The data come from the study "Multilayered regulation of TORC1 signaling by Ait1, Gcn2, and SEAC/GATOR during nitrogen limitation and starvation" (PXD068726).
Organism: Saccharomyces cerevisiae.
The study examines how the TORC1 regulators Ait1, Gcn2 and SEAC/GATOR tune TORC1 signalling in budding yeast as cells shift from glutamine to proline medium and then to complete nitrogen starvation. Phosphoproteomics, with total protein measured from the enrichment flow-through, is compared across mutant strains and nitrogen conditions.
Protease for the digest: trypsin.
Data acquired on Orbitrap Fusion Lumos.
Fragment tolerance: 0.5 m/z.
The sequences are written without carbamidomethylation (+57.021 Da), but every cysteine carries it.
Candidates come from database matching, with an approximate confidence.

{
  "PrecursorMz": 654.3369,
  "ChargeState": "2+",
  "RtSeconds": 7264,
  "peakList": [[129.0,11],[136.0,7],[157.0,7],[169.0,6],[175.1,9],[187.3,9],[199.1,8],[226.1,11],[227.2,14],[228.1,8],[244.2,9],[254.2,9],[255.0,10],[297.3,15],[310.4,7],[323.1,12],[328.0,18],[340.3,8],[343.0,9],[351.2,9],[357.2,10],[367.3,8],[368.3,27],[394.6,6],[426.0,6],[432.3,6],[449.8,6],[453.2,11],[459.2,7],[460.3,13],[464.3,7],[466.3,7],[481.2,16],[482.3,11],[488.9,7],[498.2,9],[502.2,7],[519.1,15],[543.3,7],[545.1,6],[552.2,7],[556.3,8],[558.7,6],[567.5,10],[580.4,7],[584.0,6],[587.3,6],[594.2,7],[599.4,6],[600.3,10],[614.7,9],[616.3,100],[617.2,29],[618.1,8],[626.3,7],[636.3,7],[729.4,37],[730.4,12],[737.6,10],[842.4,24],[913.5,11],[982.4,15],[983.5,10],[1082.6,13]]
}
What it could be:
  INS(ph)ALLPACLR - very strong
PTMs: phosphorylation on S3 | Intensity explained: 47% | Observed mass: 1306.659 Da | Residues whose order the peaks leave open: I1-S3, A8-L10
Peak assignments: 157.0 is y1-H2O, 175.1 is y1, 297.3 is b3-H3PO4, 367.3 is a3, 368.3 is b4-H3PO4, 466.3 is b4, 481.2 is b5-H3PO4, 502.2 is y4-NH3, 519.1 is y4, 594.2 is b6-H3PO4, 616.3 is y5, 617.2 is y5 13C, 729.4 is y6, 730.4 is y6 13C, 842.4 is y7, 913.5 is y8, 982.4 is y9-H3PO4, 983.5 is y9-H3PO4 13C